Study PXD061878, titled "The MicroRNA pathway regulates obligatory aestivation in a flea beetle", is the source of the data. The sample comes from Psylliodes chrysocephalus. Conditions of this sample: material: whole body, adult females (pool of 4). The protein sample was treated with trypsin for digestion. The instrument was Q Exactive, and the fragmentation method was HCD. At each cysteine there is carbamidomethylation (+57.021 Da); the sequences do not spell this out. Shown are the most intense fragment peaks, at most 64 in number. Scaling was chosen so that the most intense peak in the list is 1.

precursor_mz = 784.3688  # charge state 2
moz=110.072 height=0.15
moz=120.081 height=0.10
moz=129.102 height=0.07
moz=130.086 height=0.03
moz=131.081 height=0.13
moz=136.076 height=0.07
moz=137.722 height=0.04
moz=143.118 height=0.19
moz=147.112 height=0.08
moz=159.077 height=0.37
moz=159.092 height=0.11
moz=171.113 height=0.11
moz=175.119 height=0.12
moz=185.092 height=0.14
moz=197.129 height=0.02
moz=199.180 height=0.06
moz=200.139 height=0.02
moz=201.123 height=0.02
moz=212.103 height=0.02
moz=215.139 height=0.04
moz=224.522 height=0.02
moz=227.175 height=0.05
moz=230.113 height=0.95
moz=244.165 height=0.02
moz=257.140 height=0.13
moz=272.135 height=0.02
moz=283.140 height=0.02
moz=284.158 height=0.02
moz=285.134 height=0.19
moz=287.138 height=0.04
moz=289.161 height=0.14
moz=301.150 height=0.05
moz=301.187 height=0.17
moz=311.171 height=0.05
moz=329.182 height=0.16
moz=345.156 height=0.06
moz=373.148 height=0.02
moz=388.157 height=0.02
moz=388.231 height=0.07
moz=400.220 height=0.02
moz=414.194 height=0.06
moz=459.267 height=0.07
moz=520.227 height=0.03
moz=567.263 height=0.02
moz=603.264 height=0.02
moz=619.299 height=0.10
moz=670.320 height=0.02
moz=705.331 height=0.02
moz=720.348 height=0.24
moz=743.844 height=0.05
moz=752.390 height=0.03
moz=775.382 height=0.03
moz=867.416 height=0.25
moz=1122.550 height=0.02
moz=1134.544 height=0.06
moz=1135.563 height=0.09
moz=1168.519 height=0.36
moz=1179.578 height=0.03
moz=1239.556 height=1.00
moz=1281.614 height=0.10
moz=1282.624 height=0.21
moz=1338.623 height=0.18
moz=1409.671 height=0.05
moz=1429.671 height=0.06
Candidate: SAAVAN(-nh3)GFFTCAVNR (more likely than not)
Explained peaks:
m/z 175.12: y1
m/z 289.16: y2
m/z 388.23: y3
m/z 459.27: y4
m/z 619.30: y5
m/z 720.35: y6
m/z 867.42: y7
m/z 1168.52: y10
m/z 1239.56: y11
m/z 1338.62: y12
m/z 1409.67: y13
m/z 705.33: y13^2
m/z 159.08: b2
m/z 230.11: b3
m/z 329.18: b4
m/z 400.22: b5
m/z 272.14: y2-NH3
m/z 212.10: b3-H2O
m/z 311.17: b4-H2O
m/z 131.08: a2
m/z 301.19: a4
m/z 143.12: int(AV-CO)
m/z 171.11: int(AV)
m/z 373.15: int(AN(-nh3)GF)
m/z 120.08: imm F